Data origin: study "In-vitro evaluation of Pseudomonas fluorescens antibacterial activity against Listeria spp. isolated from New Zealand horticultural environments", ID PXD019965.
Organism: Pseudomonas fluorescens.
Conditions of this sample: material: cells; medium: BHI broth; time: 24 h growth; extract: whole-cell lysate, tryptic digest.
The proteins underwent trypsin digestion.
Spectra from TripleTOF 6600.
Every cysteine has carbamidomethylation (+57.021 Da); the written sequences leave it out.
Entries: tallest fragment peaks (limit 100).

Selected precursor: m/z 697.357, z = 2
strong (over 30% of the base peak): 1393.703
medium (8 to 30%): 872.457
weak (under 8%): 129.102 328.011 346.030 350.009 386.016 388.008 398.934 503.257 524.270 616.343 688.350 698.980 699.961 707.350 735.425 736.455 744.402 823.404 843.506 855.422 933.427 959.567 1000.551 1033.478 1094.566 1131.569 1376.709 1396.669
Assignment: ETYKQQLEAQR (prob. 0.99)
Modified residues: none; Elemental formula: C59H96N18O21; Calculated monoisotopic mass: 1392.6997 Da; Intensity explained: 72%; Bond coverage: 5 of 10; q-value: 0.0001; Precursor neutral mass: 1392.699 Da; Order not fixed by the main ion series: E1-Y3, E8-R11
Annotated peaks:
m/z 503.257: y4
m/z 616.343: y5
m/z 688.350: precursor-H2O^2
m/z 744.402: y6
m/z 855.422: y7-NH3
m/z 872.457: y7
m/z 1000.551: y8
m/z 1393.703: precursor